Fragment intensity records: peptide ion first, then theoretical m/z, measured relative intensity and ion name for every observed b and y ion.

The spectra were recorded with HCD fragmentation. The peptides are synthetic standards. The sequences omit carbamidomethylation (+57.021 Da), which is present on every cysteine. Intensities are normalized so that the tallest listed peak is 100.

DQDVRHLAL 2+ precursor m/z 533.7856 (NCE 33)
1. (751.348 100) b(6)
2. (376.178 58) b(6)++
3. (432.720 47) b(7)++
4. (823.478 46) y(7)
5. (468.238 38) b(8)++
6. (614.289 25) b(5)
7. (708.452 19) y(6)
8. (244.093 17) b(2)
9. (609.383 16) y(5)
10. (203.139 15) y(2)
11. (359.120 12) b(3)
12. (864.432 11) b(7)
13. (132.102 9) y(1)
14. (476.272 5) y(8)++
15. (354.729 4) y(6)++
16. (453.282 4) y(4)
17. (935.469 4) b(8)
18. (316.223 2) y(3)
19. (412.243 1) y(7)++

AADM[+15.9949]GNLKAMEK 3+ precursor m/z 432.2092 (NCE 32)
1. (147.113 100) y(1)
2. (478.233 63) y(4)
3. (519.260 63) y(9)++
4. (143.081 59) b(2)
5. (890.476 59) y(8)
6. (576.773 44) y(10)++
7. (606.328 36) y(5)
8. (445.742 31) y(8)++
9. (276.155 28) y(2)
10. (612.292 23) y(11)++
11. (407.196 21) y(3)
12. (719.412 19) y(6)
13. (833.455 12) y(7)
14. (258.108 11) b(3)
15. (417.231 6) y(7)++

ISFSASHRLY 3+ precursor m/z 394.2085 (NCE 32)
1. (833.426 100) y(7)
2. (675.357 55) y(5)
3. (746.394 43) y(6)
4. (588.325 30) y(4)
5. (417.217 20) y(7)++
6. (338.182 16) y(5)++
7. (451.266 16) y(3)
8. (294.666 10) y(4)++
9. (373.701 8) y(6)++
10. (490.751 8) y(8)++
11. (295.165 6) y(2)
12. (534.267 6) y(9)++
13. (201.123 5) b(2)
14. (182.081 4) y(1)
15. (443.730 2) b(8)++
16. (980.495 2) y(8)

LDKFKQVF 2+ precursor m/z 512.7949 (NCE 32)
1. (166.086 100) y(1)
2. (456.253 29) y(7)++
3. (668.377 28) y(5)
4. (911.499 28) y(7)
5. (430.255 27) b(7)++
6. (504.282 27) b(4)
7. (265.155 26) y(2)
8. (760.435 25) b(6)
9. (398.739 23) y(6)++
10. (796.472 22) y(6)
11. (380.721 21) b(6)++
12. (521.308 21) y(4)
13. (229.118 19) b(2)
14. (632.377 17) b(5)
15. (859.504 15) b(7)
16. (393.213 11) y(3)

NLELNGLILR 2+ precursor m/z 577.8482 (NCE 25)
1. (927.562 100) y(8)
2. (228.134 70) b(2)
3. (798.520 67) y(7)
4. (685.436 50) y(6)
5. (357.177 41) b(3)
6. (571.393 21) y(5)
7. (401.287 12) y(3)
8. (288.203 10) y(2)
9. (470.261 8) b(4)
10. (175.119 6) y(1)
11. (520.827 6) y(9)++
12. (514.371 4) y(4)
13. (464.285 2) y(8)++
14. (584.304 2) b(5)
15. (641.325 1) b(6)
16. (754.409 1) b(7)
17. (1040.646 1) y(9)

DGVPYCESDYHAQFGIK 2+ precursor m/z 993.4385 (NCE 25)
1. (857.880 100) y(14)++
2. (1165.564 6) y(10)
3. (1714.753 6) y(14)
4. (935.925 5) y(16)++
5. (663.382 4) y(6)
6. (727.822 4) y(12)++
7. (800.441 4) y(7)
8. (963.505 4) y(8)
9. (1294.606 4) y(11)
10. (272.124 3) b(3)
11. (317.218 3) y(3)
12. (464.287 3) y(4)
13. (907.414 3) y(15)++
14. (1454.637 3) y(12)
15. (592.345 2) y(5)
16. (809.354 2) y(13)++
17. (1078.532 2) y(9)
18. (1617.700 2) y(13)
19. (147.113 1) y(1)
20. (369.177 1) b(4)
21. (692.271 1) b(6)
22. (1522.590 1) b(13)

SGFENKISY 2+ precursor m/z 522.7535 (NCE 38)
1. (182.081 100) y(1)
2. (269.113 52) y(2)
3. (145.061 23) b(2)
4. (776.394 20) b(7)
5. (292.129 17) b(3)
6. (421.172 13) b(4)
7. (624.335 13) y(5)
8. (753.378 11) y(6)
9. (510.292 10) y(4)
10. (535.215 10) b(5)
11. (863.426 4) b(8)
12. (663.310 3) b(6)

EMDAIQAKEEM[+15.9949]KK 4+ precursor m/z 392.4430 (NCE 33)
1. (147.113 100) y(1)
2. (440.234 90) y(7)++
3. (560.805 83) y(9)++
4. (504.263 66) y(8)++
5. (680.328 51) y(5)
6. (879.460 41) y(7)
7. (275.208 29) y(2)
8. (404.715 29) y(6)++
9. (808.423 29) y(6)
10. (551.286 24) y(4)
11. (596.324 20) y(10)++
12. (422.243 15) y(3)
13. (376.117 12) b(3)
14. (374.206 10) y(9)+++
15. (211.625 7) y(3)++
16. (447.154 7) b(4)
17. (653.837 7) y(11)++
18. (261.090 5) b(2)
19. (1007.519 5) y(8)

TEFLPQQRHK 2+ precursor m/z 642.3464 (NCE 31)
1. (793.443 100) y(6)
2. (378.166 47) b(3)
3. (231.098 41) b(2)
4. (397.225 25) y(6)++
5. (1053.595 18) y(8)
6. (527.301 14) y(8)++
7. (453.767 6) y(7)++
8. (906.527 6) y(7)
9. (147.113 5) y(1)

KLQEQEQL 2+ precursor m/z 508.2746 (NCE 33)
1. (132.102 100) y(1)
2. (756.389 94) b(6)
3. (370.245 91) b(3)
4. (627.346 77) b(5)
5. (242.186 48) b(2)
6. (499.287 47) b(4)
7. (884.447 34) b(7)
8. (260.160 23) y(2)
9. (378.698 14) b(6)++
10. (314.177 10) b(5)++
11. (389.203 3) y(3)